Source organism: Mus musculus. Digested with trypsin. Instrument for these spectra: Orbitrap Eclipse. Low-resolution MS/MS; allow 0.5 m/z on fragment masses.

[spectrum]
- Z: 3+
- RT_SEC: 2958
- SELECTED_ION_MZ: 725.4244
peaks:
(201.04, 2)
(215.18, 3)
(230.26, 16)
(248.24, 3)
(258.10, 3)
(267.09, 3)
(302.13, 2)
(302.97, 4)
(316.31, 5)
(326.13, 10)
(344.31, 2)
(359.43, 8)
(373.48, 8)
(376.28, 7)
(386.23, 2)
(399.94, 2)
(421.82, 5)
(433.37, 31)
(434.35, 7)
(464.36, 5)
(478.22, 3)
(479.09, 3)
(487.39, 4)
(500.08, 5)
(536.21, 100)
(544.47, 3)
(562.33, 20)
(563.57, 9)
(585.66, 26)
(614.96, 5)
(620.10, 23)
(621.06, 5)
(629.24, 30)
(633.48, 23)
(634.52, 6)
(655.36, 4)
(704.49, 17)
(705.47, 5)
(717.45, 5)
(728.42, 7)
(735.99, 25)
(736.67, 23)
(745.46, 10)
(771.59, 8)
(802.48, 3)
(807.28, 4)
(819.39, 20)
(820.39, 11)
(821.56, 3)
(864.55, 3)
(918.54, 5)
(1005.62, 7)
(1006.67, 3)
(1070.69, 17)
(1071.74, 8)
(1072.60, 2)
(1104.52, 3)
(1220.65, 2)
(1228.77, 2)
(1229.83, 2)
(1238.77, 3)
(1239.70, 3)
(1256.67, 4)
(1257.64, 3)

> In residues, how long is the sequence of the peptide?
A total of 16 residues.

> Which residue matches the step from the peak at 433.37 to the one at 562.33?
The residue matching the gap of 128.96 is glutamate (E), residue mass 129.04.

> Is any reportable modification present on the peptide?
Yes. Reportable: a TMT 6/10/11-plex tag on the N-terminus and a TMT 6/10/11-plex tag on K16.

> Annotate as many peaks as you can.
376.28 = y1, 433.37 = y2, 562.33 = y3, 633.48 = y4, 704.49 = y5, 819.39 = y6, 918.54 = y7, 1005.62 = y8, 386.23 = b1, 745.46 = b4, 373.48 = b4²⁺, 421.82 = b5²⁺, 1070.69 = b7, 536.21 = b7²⁺, 585.66 = b8²⁺, 629.24 = b9²⁺, 735.99 = b11²⁺, 771.59 = b12²⁺, 802.48 = y6-NH3, 1238.77 = b9-H2O, 620.10 = b9-H2O²⁺, 434.35 = y2 13C, 634.52 = y4 13C, 705.47 = y5 13C, 820.39 = y6 13C, 1006.67 = y8 13C, 1071.74 = b7 13C, 1239.70 = b9-H2O 13C

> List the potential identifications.
[TMT6plex]-RFVLPLDVSVDAAEGK[TMT6plex]
How sure: 0.99

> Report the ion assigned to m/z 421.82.
m/z 421.82 = b5²⁺; the first 5 residues (RFVLP), charge 2+.

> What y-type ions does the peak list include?
y1, y2, y3, y4, y5, y6, y7 and y8.

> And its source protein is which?
Carotenoid-cleaving dioxygenase, mitochondrial (Bco2, Q99NF1), residues 363 to 378.